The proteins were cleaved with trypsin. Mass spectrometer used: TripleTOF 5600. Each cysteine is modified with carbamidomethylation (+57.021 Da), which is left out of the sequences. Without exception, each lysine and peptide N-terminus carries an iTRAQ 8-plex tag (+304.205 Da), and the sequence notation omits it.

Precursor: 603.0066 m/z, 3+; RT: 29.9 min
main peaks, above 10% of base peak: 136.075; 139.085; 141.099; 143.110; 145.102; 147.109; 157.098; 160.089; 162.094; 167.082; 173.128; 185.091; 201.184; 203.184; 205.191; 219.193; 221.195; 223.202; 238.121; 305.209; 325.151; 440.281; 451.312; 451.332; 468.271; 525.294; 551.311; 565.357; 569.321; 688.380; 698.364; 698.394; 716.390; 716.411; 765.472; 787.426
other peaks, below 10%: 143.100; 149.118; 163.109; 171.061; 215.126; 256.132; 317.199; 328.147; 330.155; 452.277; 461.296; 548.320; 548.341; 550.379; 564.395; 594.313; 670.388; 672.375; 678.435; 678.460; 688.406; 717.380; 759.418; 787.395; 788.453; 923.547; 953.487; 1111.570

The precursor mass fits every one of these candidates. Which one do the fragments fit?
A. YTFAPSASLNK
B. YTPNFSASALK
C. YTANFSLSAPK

A.

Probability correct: 0.99
Peak identities: b4 = 787.426; y2 = 565.357; b1 = 468.271; b2-H2O = 551.311; y1 = 451.312; b2 = 569.321; b3 = 716.390; internal PS-H2O = 167.082; intact tag = 305.209; imm(Y) = 136.075; a1 = 440.281; internal PS-CO = 157.098; b3-H2O = 698.394; y4 = 765.472; internal PS = 185.091; b8-H2O = 1111.570; a3 = 688.406; y2-NH3 = 548.341; y6 = 923.547; y10 2+ = 670.388; y3 = 678.435; b6-H2O = 953.487